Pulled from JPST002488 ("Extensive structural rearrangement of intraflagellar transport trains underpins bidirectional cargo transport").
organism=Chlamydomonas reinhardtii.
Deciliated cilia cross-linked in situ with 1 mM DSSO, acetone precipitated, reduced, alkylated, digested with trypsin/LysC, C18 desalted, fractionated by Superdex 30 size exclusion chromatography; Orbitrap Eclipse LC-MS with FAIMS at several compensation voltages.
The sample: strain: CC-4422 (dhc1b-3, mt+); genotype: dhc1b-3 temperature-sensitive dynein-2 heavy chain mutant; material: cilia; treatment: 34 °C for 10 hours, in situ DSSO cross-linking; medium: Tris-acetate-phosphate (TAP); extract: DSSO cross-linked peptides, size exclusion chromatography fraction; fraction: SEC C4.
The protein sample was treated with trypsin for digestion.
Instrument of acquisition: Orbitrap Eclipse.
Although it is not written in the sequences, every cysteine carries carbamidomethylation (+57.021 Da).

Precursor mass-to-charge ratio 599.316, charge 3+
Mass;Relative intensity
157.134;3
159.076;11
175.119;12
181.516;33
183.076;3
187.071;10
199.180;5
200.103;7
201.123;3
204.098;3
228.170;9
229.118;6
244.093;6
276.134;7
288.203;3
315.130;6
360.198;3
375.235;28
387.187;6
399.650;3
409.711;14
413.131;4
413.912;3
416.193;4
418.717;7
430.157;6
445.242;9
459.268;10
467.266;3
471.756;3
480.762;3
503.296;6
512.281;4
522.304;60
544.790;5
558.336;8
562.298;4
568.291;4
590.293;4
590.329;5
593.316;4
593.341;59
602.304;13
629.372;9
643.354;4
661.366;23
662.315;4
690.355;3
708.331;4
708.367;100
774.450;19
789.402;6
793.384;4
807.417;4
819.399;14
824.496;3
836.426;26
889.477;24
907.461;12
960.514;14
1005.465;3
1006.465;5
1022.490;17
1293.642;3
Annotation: 175.119 y(1) | 288.203 y(2) | 522.304 y(4) | 593.341 y(5) | 708.367 y(6) | 836.426 y(7) | 418.717 y(7)++ | 907.461 y(8) | 1022.490 y(9) | 568.291 y(10)++ | 1293.642 y(12) | 228.170 b(2) | 375.235 b(3) | 503.296 b(4) | 590.329 b(5) | 661.366 b(6) | 774.450 b(7) | 889.477 b(8) | 445.242 b(8)++ | 960.514 b(9) | 480.762 b(9)++ | 544.790 b(10)++ | 602.304 b(11)++ | 690.355 y(6)-H2O | 819.399 y(7)-NH3 | 409.711 y(7)-H2O++ | 1005.465 y(9)-NH3 | 643.354 b(6)-H2O | 471.756 b(9)-H2O++ | 593.316 precursor-H2O+++ | 159.076 internal-SA | 187.071 internal-DA | 200.103 internal-AQ | 201.123 internal-SI | 229.118 internal-ID | 244.093 internal-QD | 276.134 internal-FQ | 315.130 internal-DAQ | 387.187 internal-SAID | 430.157 internal-DAQD
Top hit: VKFQSAIDAQDAFSIR
Estimated probability: 0.99
Elemental formula: C80H126N22O25 | Theoretical neutral mass: 1794.9264 Da | Explained intensity: 81% | Bonds covered: 13 of 15 | Neutral mass: 1794.926 Da | Residues whose order the peaks leave open: V1-K2, F13-S14